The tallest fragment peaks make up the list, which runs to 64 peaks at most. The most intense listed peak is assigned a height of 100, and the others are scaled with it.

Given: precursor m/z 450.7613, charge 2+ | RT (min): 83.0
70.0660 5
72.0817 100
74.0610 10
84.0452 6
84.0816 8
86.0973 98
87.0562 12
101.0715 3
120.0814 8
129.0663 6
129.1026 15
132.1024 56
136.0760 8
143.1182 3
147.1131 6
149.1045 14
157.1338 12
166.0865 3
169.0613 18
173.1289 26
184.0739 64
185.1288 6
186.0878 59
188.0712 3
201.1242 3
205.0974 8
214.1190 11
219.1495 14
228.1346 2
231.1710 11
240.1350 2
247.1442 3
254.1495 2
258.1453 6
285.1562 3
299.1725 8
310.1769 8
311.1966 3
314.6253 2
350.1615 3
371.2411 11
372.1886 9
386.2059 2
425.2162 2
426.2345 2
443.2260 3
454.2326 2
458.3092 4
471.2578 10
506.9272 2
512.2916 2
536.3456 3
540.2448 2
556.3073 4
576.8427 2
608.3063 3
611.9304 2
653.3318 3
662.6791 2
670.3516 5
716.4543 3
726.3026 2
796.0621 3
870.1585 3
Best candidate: GQISGLNVL, high
Modified residues: none
Theoretical neutral mass: 899.5076 Da
Error: +0.5 ppm
Matched intensity: 62%
Bond coverage: 7 of 8
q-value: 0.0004
Protein match: Stress-70 protein, mitochondrial (HSPA9, P38646)
Residues: 209-217
Taxon: Homo sapiens
Order not shown by the fragments: G1-Q2
Assignments: 72.0817: immonium V, 84.0452: immonium Q-NH3, 86.0973: immonium L/I, 87.0562: immonium N, 101.0715: immonium Q, 132.1024: y1, 169.0613: b2-NH3, 173.1289: IS-CO internal, 186.0878: b2, 201.1242: IS internal, 214.1190: NV internal, 228.1346: LN internal, 231.1710: y2, 240.1350: ISG-H2O internal, 258.1453: ISG internal, 285.1562: GLN internal, 299.1725: b3, 372.1886: SGLN internal, 386.2059: b4, 425.2162: b5-H2O, 443.2260: b5, 556.3073: b6, 653.3318: b7-NH3, 670.3516: b7

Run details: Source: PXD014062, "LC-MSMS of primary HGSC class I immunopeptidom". The material is from Homo sapiens. Recorded for this sample: material: ovarian tumor tissue; clinical group: high-grade serous ovarian carcinoma; extract: MHC class I immunoprecipitated peptides (W6/32). Enzyme: none (no digestion step). Data were collected on Q Exactive HF.